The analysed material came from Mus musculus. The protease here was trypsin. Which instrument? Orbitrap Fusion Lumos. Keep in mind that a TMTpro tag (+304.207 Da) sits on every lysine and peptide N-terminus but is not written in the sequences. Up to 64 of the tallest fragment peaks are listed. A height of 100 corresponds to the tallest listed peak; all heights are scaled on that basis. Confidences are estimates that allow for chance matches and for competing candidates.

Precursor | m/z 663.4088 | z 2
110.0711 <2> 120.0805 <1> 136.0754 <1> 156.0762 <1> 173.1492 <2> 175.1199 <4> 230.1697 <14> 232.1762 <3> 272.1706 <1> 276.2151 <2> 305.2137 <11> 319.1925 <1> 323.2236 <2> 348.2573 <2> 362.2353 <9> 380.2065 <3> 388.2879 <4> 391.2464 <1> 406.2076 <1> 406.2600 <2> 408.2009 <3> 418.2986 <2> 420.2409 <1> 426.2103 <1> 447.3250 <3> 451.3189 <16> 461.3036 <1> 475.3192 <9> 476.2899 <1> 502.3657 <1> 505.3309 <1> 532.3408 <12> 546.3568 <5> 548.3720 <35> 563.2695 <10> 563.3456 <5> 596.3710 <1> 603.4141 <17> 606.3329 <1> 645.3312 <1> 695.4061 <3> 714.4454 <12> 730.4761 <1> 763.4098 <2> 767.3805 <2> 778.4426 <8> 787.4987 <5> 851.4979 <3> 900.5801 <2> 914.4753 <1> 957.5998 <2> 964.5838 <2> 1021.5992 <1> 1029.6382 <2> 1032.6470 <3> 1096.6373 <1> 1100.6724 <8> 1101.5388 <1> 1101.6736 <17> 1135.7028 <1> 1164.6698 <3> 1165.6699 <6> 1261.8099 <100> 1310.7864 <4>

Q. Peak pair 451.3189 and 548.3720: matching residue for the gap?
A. The gap is 97.0531, which matches proline (P), residue mass 97.0528.

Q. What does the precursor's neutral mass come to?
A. 1324.803 Da = 2 × (m/z − 1.00728).

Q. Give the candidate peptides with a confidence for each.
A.
#1 GLGVM[Oxidation]PK	99%

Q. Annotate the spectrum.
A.
y1+ +K	451.3189
y2+ +P	548.3720
y3+ +M[Oxidation]	695.4061
y5+ +GV	851.4979
y6+ +L	964.5838
b1+ +G	362.2353
b2+ +L	475.3192
b3+ +G	532.3408
b5+ +VM[Oxidation]	778.4426
y4-CH4SO+	730.4761
y5-CH4SO+	787.4987
y6-CH4SO+	900.5801
b5-CH4SO+	714.4454
a2+	447.3250
whole tag	305.2137